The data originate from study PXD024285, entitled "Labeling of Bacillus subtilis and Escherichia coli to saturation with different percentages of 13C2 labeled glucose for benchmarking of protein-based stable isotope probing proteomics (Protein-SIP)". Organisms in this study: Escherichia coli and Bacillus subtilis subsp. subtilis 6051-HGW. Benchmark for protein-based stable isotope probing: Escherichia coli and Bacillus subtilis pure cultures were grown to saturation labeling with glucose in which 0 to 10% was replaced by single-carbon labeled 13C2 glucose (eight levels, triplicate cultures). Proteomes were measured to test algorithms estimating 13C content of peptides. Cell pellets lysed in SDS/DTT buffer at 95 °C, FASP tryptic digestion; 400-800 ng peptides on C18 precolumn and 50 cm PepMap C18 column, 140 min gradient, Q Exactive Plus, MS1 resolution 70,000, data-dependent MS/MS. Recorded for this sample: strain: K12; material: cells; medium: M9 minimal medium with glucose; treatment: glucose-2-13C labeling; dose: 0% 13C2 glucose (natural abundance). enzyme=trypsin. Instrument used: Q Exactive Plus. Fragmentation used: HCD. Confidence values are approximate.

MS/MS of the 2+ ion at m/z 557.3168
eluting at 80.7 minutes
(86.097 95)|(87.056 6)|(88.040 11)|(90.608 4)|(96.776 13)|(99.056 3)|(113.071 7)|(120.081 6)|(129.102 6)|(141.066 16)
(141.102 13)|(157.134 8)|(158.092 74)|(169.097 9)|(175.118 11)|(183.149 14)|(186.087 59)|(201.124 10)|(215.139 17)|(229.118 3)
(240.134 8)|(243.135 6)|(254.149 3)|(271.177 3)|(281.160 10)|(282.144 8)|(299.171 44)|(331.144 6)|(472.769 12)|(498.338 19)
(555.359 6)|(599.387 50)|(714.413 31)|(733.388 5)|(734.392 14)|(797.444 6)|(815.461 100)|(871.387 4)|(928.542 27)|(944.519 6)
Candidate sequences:
  NAITDTPLLR [99%]
Mods: none
Formula: C48H84N14O16
Theoretical neutral mass: 1112.6190 Da
Precursor mass error: +0.1 ppm
Explained intensity: 76%
Bond coverage: 6 of 9
From protein: Vitamin B12 transporter BtuB (btuB, Q8X714)
Position in protein: 508-517
Species: Escherichia coli
Observed mass: 1112.619 Da
Residues the ladder does not order: N1-A2, P7-L9
Annotated peaks: {"immonium L/I": 86.10, "a1": 87.06, "immonium D": 88.04, "a2": 158.09, "y1": 175.12, "b2": 186.09, "internal IT": 215.14, "a3": 271.18, "b3-H2O": 281.16, "b3-NH3": 282.14, "b3": 299.17, "y4": 498.34, "y5": 599.39, "y6": 714.41, "y7-H2O": 797.44, "y7": 815.46, "y8": 928.54}